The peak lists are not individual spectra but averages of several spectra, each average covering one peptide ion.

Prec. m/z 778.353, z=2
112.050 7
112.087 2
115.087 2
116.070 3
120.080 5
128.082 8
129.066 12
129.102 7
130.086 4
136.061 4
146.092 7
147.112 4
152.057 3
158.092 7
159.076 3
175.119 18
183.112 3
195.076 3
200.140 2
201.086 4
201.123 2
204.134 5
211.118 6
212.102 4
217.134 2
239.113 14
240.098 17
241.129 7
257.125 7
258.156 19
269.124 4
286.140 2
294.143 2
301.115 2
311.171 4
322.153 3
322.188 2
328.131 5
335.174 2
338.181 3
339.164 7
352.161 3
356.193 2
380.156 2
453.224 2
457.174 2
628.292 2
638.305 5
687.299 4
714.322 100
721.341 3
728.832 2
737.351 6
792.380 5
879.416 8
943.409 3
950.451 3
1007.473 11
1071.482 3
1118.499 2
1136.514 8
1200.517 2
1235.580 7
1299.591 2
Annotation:
y1	175.119
y2	322.188
y3	453.224
y5	638.305
y8	943.409
y10	1071.482
y11	1200.517
y12	1299.591
y13^2	714.322
b2	257.125
b3	356.193
y1-17	158.092
b2-18	239.113
b2-17	240.098
b3-18	338.181
b3-17	339.164
int GA	129.066
int VEG	286.140
imm. R-17	112.087
imm. F	120.080
Shortlist:
#1 QQVEGAS(ox)AMGQMFR - 99%
Modified residues: oxidation on S7; Chemical formula: C63H102N20O22S2; Calculated mass: 1554.6919 Da; Share of listed intensity explained: 52%; Backbone bonds with an ion: 9 of 13; Source protein: Protein YdgA (ydgA, P77804); Residues: 437-450; Taxon: Escherichia coli

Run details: This sample is of Escherichia coli origin. Dissociation method: HCD.